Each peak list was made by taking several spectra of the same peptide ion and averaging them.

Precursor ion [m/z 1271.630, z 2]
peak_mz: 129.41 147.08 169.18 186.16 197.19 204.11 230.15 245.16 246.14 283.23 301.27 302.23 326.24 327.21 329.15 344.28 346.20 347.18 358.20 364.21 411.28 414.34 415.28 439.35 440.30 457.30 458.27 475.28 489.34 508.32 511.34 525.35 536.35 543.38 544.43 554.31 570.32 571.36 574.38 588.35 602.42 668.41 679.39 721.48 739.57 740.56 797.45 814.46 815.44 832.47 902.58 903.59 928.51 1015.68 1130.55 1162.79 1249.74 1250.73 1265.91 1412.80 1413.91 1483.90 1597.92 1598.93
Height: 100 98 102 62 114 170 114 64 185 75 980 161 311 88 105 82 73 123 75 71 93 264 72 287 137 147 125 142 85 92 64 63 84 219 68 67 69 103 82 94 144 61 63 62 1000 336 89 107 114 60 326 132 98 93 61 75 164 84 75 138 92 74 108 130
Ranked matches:
* MNTQIDEINAYSFLYPVELPGK [0.99]
Modifications: none
Formula: C116H176N26O36S
Share of listed intensity explained: 68%
Stretches of unproven order: M1-N2, D6-E7, P16-V17
Fragment annotation: 147.08 [y1], 186.16 [y2-H2O], 204.11 [y2], 246.14 [b2], 283.23 [y3-H2O], 301.27 [y3], 329.15 [b3-H2O], 347.18 [b3], 414.34 [y4], 415.28 [y4 13C], 457.30 [b4-H2O], 475.28 [b4], 525.35 [y5-H2O], 543.38 [y5], 544.43 [y5 13C], 570.32 [b5-H2O], 571.36 [b5-NH3], 588.35 [b5], 721.48 [y7-H2O], 739.57 [y7], 740.56 [y7 13C], 814.46 [b7-H2O], 815.44 [b7-NH3], 832.47 [b7], 902.58 [y8], 903.59 [y8 13C], 928.51 [b8-NH3], 1015.68 [y9], 1130.55 [b10], 1162.79 [y10], 1249.74 [y11], 1250.73 [y11 13C], 1412.80 [y12], 1413.91 [y12 13C], 1483.90 [y13], 1597.92 [y14], 1598.93 [y14 13C]

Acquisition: Origin (species): Zea mays. Tandem mass spectra were obtained by HCD. Fragment masses are of low resolution, good to about 0.5 m/z.